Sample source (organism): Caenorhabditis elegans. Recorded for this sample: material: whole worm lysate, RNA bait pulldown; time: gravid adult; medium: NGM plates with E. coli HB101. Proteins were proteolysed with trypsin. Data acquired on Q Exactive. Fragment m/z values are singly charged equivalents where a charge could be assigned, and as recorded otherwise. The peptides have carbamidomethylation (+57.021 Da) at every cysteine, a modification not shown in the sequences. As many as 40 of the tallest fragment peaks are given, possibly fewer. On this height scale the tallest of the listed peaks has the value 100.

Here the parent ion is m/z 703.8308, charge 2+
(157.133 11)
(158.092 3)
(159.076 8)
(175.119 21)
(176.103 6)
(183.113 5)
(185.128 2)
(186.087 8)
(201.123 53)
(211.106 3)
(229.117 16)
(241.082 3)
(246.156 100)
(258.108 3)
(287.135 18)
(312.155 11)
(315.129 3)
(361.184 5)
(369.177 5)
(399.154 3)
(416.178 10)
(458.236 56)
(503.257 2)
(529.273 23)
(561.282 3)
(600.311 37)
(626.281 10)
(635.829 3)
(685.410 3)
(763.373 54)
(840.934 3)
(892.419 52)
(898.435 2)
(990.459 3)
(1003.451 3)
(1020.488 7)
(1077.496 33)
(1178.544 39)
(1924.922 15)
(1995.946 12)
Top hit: EVTGQEYAAPN(deam)AR
Assignment confidence: 0.99
Error: -0.2 ppm | Matched intensity: 87% | Backbone bonds with an ion: 10 of 12 | Protein: proline--tRNA ligase (pars-1, Q22620) | Residues: 48-60 | Species: Caenorhabditis elegans
Ions assigned:
- 175.119: y1
- 246.156: y2
- 361.184: y3
- 458.236: y4
- 529.273: y5
- 600.311: y6
- 763.373: y7
- 892.419: y8
- 1077.496: y10
- 1178.544: y11
- 229.117: b2
- 158.092: y1-NH3
- 1003.451: y9-NH3
- 211.106: b2-H2O
- 312.155: b3-H2O
- 369.177: b4-H2O
- 626.281: b6-H2O
- 201.123: a2
- 159.076: internal TG
- 186.087: internal GQ
- 258.108: internal QE
- 287.135: internal TGQ
- 315.129: internal GQE
- 416.178: internal TGQE